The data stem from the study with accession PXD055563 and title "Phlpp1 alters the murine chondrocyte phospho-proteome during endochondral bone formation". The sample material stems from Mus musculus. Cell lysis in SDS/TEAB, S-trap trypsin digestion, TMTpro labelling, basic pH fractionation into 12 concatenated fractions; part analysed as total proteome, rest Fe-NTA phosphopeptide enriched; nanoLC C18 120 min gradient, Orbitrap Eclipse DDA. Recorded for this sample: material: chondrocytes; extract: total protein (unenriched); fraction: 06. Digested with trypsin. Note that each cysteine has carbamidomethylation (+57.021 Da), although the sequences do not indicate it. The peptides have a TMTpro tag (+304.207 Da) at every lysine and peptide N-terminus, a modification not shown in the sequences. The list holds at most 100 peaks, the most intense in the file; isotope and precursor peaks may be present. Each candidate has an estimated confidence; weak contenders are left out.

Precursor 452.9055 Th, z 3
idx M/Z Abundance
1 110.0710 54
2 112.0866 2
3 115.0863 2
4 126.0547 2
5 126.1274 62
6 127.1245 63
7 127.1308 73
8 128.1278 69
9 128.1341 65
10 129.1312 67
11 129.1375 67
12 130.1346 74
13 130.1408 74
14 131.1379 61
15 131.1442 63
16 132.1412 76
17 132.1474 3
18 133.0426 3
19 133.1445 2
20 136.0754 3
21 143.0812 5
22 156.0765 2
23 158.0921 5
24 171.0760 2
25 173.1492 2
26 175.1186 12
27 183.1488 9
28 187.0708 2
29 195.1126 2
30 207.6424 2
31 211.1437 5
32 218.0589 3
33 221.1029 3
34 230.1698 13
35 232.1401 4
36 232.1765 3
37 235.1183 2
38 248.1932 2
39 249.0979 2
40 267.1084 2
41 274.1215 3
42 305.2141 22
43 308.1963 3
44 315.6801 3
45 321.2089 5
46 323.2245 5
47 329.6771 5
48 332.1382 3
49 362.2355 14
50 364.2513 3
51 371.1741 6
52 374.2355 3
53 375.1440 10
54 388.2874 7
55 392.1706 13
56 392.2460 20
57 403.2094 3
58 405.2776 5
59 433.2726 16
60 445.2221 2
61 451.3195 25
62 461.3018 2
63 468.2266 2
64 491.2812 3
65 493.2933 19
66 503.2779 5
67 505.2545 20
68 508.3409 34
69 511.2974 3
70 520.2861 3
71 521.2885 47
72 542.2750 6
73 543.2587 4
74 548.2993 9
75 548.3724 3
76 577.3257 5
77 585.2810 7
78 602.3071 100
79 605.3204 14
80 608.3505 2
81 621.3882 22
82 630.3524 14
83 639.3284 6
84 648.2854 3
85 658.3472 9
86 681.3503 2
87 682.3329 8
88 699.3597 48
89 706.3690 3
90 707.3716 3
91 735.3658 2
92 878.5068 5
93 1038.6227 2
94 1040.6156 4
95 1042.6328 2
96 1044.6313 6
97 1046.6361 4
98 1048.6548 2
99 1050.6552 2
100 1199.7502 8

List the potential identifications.
SEHPPLCGR
Match probability: 99%
Not ruled out: none in contention

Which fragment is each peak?
* 602.3071 = y5
* 132.1412 = reporter ion
* 130.1408 = reporter ion
* 130.1346 = reporter ion
* 127.1308 = reporter ion
* 128.1278 = reporter ion
* 129.1312 = reporter ion
* 129.1375 = reporter ion
* 128.1341 = reporter ion
* 131.1442 = reporter ion
* 127.1245 = reporter ion
* 126.1274 = reporter ion
* 131.1379 = reporter ion
* 110.0710 = imm(H)
* 699.3597 = y6
* 521.2885 = b2
* 305.2141 = intact tag
* 392.2460 = b1
* 505.2545 = y4
* 493.2933 = a2
* 630.3524 = a3
* 392.1706 = y3
* 175.1186 = y1
* 375.1440 = y3-NH3
* 183.1488 = int PL-CO
* 658.3472 = b3
* 682.3329 = y6-NH3
* 585.2810 = y5-NH3
* 371.1741 = int PLC
* 158.0921 = y1-NH3
* 503.2779 = b2-H2O
* 211.1437 = int PL
* 329.6771 = b3^2
* 232.1401 = y2
* 364.2513 = a1
* 308.1963 = int PPL
* 132.1474 = reporter ion
* 274.1215 = int LC
* 218.0589 = int CG
* 133.0426 = imm(C(cam))
* 112.0866 = imm(R-NH3)
* 133.1445 = reporter ion
* 195.1126 = int PP
* 249.0979 = int EH-H2O
* 235.1183 = int HP
* 267.1084 = int EH
* 468.2266 = int PPLC